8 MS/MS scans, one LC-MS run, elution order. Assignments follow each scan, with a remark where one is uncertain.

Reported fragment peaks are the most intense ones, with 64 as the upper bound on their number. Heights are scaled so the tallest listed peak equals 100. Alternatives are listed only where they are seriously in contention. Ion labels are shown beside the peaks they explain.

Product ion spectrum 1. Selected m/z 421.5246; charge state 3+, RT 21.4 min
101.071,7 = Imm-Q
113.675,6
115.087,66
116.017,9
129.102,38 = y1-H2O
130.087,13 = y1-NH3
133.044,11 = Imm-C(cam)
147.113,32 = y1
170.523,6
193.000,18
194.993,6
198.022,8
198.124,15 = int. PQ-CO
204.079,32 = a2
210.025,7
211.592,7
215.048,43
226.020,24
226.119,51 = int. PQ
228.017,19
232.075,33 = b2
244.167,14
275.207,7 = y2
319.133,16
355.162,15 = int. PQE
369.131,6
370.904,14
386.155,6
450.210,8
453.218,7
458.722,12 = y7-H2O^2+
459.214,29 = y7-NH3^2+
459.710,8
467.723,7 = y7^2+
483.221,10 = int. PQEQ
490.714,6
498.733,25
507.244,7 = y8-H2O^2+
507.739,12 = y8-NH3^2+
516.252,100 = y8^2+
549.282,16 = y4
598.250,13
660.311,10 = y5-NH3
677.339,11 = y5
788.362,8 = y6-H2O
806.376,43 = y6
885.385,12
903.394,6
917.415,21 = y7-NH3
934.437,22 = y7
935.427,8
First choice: AC[Carbamidomethyl]PQEQC[Carbamidomethyl]NKK (confidence 99%)

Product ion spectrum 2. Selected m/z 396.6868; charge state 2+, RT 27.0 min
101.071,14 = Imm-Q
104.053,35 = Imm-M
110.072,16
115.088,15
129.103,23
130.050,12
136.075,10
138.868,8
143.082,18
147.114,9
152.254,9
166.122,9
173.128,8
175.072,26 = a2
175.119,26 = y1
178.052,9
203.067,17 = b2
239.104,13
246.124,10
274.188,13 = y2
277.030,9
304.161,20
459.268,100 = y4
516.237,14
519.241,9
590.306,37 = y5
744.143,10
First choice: DSMGQVR (confidence 90%)

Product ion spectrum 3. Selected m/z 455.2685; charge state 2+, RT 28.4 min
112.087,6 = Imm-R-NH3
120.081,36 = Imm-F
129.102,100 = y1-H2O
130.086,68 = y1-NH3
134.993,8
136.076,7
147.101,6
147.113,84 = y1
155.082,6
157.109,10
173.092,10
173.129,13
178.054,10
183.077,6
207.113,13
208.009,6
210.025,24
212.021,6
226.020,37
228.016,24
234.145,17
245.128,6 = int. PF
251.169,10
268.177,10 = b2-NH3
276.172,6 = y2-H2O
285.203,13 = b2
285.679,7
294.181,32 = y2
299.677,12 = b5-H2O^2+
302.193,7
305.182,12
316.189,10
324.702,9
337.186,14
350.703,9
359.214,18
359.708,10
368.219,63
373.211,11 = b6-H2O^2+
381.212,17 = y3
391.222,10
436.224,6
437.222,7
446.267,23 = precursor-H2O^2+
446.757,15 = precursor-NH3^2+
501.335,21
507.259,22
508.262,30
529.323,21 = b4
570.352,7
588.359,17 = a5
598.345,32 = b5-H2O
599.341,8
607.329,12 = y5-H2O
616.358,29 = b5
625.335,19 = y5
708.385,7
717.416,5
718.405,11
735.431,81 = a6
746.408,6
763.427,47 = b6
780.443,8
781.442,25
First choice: RKPFSFK (confidence 80%)

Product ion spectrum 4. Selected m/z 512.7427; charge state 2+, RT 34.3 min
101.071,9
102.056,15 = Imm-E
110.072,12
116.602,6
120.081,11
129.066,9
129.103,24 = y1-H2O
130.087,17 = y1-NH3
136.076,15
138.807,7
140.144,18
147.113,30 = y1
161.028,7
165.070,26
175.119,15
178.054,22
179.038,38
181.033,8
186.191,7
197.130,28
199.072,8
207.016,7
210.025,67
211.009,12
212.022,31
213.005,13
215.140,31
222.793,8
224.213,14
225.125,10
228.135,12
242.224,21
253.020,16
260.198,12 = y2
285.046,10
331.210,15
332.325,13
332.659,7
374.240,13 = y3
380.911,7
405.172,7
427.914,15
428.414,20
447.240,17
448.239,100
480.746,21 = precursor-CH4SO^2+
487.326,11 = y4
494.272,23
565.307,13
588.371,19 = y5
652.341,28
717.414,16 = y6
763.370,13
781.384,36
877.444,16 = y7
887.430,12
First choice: M[Oxidation]C[Carbamidomethyl]ETLNLK (confidence 90%)

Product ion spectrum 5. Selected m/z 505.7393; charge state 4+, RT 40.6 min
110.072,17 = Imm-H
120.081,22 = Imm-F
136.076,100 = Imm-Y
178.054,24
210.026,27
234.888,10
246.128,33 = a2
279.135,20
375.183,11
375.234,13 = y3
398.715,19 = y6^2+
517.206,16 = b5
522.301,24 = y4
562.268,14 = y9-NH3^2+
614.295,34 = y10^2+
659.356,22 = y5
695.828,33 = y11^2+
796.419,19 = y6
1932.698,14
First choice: C[Carbamidomethyl]IGDALYSQSEHHFISR (confidence 90%)

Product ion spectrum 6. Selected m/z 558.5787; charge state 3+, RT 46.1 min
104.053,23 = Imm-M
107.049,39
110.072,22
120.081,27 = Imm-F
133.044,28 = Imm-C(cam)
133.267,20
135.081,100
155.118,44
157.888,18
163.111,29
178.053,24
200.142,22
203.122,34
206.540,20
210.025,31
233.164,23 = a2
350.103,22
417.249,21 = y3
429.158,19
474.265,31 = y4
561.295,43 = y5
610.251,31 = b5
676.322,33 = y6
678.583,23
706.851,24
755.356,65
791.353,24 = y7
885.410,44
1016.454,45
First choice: LFSM[Oxidation]DLC[Carbamidomethyl]DDSGEIR (confidence 90%)

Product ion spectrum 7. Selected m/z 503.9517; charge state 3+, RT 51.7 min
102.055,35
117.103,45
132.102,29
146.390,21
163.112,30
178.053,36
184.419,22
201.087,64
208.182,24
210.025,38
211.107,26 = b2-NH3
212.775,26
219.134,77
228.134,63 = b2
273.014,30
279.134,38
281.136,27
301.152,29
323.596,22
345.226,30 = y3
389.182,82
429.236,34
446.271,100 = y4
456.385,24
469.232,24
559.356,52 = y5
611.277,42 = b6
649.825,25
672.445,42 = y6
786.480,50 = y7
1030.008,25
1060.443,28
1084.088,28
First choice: VQPNGDINLLTGIR (confidence 99%)

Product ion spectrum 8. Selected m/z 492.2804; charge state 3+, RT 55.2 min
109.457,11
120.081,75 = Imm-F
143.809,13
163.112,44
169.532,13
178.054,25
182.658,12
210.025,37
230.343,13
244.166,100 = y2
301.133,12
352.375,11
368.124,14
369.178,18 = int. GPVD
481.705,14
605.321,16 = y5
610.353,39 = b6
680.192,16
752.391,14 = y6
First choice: KLGPVDLFVFDPK (confidence 90%)

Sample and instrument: Proteolysis: trypsin. Measured on Q Exactive (HCD).